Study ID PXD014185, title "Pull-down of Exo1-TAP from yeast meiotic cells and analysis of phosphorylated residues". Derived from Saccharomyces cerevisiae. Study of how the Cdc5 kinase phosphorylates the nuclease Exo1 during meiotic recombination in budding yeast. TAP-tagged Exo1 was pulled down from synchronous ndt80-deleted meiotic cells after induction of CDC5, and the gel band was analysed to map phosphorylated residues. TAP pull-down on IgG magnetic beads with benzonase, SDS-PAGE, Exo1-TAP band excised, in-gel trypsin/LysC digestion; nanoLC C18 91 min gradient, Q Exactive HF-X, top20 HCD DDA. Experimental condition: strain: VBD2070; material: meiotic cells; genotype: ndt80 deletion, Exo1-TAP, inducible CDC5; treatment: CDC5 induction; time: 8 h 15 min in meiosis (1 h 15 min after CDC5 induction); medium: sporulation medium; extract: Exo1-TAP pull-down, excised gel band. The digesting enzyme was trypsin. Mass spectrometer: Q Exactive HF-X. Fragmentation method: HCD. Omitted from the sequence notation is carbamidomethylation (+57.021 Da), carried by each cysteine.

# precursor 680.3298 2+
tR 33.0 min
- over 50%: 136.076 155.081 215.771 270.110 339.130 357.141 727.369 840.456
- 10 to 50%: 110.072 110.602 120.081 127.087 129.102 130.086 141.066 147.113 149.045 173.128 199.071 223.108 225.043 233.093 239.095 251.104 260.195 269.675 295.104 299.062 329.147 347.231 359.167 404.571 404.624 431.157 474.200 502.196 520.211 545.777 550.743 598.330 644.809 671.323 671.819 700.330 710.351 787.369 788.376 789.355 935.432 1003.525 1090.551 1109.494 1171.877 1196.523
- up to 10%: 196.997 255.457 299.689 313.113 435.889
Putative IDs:
1) [Delta:H(2)C(2)]-AGDSYIENHSLK 85%
PTMs: an acetaldehyde adduct on the N-terminus
Calculated monoisotopic mass: 1358.6466 Da
Precursor error: -1.2 ppm
Taxon: Saccharomyces cerevisiae
Precursor neutral mass: 1358.645 Da
Order taken from the database: A1-G2, N8-H9
Marked peaks:
ion	m/z
Imm-H	110.07
a2	127.09
y1-H2O	129.10
y1-NH3	130.09
Imm-Y	136.08
y1	147.11
b2	155.08
internal SY-CO	223.11
internal SY-H2O	233.09
internal SY	251.10
y2	260.20
b3	270.11
a4	329.15
b4-H2O	339.13
y3	347.23
b4	357.14
b5-H2O	502.20
b5	520.21
y9(2+)	545.78
b10(2+)	550.74
y5	598.33
parent-H2O(2+)	671.32
parent-NH3(2+)	671.82
y6-NH3	710.35
y6	727.37
y7	840.46
y8	1003.53
y9	1090.55
b11-NH3	1196.52